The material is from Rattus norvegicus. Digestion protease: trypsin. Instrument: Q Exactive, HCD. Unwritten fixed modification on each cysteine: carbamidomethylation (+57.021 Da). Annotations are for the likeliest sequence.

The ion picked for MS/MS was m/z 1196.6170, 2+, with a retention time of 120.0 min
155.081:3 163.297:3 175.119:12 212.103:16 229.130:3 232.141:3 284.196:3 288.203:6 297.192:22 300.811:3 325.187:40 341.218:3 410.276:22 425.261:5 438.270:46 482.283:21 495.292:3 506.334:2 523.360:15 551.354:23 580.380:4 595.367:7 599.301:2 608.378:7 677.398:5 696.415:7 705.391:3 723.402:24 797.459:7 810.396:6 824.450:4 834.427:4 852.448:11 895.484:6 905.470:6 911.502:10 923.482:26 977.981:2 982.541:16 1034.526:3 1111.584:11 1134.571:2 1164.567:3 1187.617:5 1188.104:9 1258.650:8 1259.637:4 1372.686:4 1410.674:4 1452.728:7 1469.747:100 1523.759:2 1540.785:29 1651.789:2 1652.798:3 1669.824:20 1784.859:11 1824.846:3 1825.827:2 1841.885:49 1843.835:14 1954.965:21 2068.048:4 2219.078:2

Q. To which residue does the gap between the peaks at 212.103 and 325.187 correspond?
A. Measured gap 113.084 versus residue mass 113.084: a match to leucine or isoleucine (L/I).

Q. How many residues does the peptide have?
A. Number of residues: 23.

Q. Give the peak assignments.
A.
y13+	1469.747
y17+	1841.885
b5+	438.270
b4+	325.187
y14+	1540.785
b10+	923.482
b8+	723.402
b6+	551.354
a4+	297.192
a5+	410.276
y18+	1954.965
y4+	482.283
y15+	1669.824
b3+	212.103
y9+	982.541
a6+	523.360
y1+	175.119
y16+	1784.859
y10+	1111.584
b9+	852.448
y8+	911.502
precursor-NH3++	1188.104
y11+	1258.650
y6+	696.415
y7+	797.459
b7+	608.378
y13-NH3+	1452.728
y5+	595.367
y2+	288.203
b10-H2O+	905.470
a10+	895.484
precursor-H2O++	1187.617
y3+	425.261
y19+	2068.048
y12+	1372.686
b9-H2O+	834.427
a9+	824.450
a7+	580.380
internal GLL	284.196
y15-NH3+	1652.798
b2+	155.081
y17-NH3+	1824.846
internal GGLL	341.218
b8-H2O+	705.391
y19++	1034.526
b12+	1134.571
y14-NH3+	1523.759
y18++	977.981

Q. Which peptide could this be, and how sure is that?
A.
  PGGLLLGDEAPNFEANTTIGHIR - 0.99

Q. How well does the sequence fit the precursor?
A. theoretical_mz=1196.6164; error=+0.5 ppm.